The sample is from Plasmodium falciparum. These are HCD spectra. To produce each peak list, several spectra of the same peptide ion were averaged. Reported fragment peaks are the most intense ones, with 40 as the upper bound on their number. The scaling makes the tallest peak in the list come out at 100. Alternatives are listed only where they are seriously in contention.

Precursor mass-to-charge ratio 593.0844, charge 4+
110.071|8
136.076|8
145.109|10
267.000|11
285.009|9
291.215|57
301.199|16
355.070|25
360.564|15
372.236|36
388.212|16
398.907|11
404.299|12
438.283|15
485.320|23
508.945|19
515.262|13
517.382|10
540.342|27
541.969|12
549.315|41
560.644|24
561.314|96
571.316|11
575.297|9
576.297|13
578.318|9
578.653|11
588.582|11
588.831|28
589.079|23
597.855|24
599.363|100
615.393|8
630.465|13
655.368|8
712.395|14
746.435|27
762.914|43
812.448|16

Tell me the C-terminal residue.
K, that is, lysine.

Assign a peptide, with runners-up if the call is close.
(itraq4)-GVAINFVTNDDK(itraq4)EK(itraq4)DK(itraq4), probability 99%

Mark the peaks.
599.363,b5
291.215,y1
762.914,y9 2+
372.236,b3
588.831,precursor-NH3 4+
540.342,y5 2+
746.435,b6
597.855,y6 2+
589.079,precursor-NH3 4+ iso1
485.320,b4
508.945,y9 3+
301.199,b2
812.448,y10 2+
360.564,y5 3+
712.395,y8 2+
541.969,y10 3+
398.907,y6 3+
588.582,precursor-H2O 4+
145.109,cleaved tag
655.368,y7 2+

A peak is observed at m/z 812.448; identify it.
m/z 812.448 is due to y10 2+, that is, the last 10 residues (VTNDDKEKDK), charge 2+.